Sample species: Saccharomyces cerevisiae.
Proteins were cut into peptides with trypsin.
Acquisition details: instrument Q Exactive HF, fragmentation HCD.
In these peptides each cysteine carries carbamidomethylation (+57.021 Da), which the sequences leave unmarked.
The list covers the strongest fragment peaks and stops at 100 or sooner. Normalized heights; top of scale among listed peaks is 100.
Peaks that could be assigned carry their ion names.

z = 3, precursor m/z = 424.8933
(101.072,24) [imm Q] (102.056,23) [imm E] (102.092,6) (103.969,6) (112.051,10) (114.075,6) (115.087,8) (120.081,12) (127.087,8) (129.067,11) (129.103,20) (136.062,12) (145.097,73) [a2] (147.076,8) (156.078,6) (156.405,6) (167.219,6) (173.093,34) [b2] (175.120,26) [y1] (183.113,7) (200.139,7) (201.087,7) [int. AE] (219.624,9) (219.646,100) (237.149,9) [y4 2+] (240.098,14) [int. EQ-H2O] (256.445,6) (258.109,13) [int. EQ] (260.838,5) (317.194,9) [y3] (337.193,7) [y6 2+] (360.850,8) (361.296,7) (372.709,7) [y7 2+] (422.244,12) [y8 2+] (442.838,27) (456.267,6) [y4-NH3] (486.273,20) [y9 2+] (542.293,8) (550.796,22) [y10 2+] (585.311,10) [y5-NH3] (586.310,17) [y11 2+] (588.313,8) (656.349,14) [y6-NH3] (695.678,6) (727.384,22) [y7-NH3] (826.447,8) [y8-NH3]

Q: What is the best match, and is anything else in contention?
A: TAEQVAAERAAR
Match probability: 0.99
Close rivals: none

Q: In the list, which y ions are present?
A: y1, y3, y4, y6, y7, y8, y9, y10 and y11.

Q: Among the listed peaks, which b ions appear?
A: b2.